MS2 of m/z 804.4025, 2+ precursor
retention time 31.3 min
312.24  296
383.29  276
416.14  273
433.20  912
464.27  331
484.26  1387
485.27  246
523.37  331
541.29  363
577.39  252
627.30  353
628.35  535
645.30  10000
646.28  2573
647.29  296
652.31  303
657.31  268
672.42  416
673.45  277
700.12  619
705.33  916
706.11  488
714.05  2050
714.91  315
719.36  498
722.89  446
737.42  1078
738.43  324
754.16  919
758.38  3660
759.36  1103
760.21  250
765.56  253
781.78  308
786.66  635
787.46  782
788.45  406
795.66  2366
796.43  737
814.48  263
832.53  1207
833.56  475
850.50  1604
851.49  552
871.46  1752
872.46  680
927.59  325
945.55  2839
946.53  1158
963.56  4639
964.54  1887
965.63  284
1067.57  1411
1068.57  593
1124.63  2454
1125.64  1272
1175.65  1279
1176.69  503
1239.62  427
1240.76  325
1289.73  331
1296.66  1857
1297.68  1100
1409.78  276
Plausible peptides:
* TPIGDGPVLLPDNHY, 99%
Mods: none | Formula: C73H110N18O23 | Error: -5.4 ppm | Matched intensity: 87% | Bond coverage: 12 of 14 | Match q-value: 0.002 | Source protein: Green fluorescent protein (GFP, P42212) | Location: 186-200 | Organism: Aequorea victoria | Precursor neutral mass: 1606.790 Da
Interpreted peaks:
645.30	y5
963.56	b10
758.38	y6
945.55	b10-18
646.28	y5+i
1124.63	y10
795.66	parent-18^2
714.05	b14^2
964.54	b10+i
1296.66	y12
871.46	y7
850.50	b9
1067.57	y9
484.26	b5
1175.65	b12
1125.64	y10+i
832.53	b9-18
946.53	b10-18+i
759.36	y6+i
1297.68	y12+i
737.42	b8
754.16	y14^2
705.33	y13^2
433.20	y3
872.46	y7+i
1068.57	y9+i
851.49	b9+i
628.35	y5-17
1176.69	b12+i
719.36	b8-18
833.56	b9-18+i
1239.62	y11
541.29	b6
627.30	y5-18
1289.73	b13
523.37	b6-18
1240.76	y11+i
738.43	b8+i
312.24	b3
416.14	y3-17
485.27	b5+i

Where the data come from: The sample originates from Homo sapiens. Sample details: strain: MCF-10A; material: cells, GFP-CELF1 immunoprecipitate gel band; genotype: overexpression of GFP-tagged wild-type CELF1; extract: chymotrypsin digest. The proteins underwent chymotrypsin digestion. MS instrument: Orbitrap Fusion Lumos | fragmentation: CID. Fragments were measured at unit resolution, so match them within 0.5 m/z.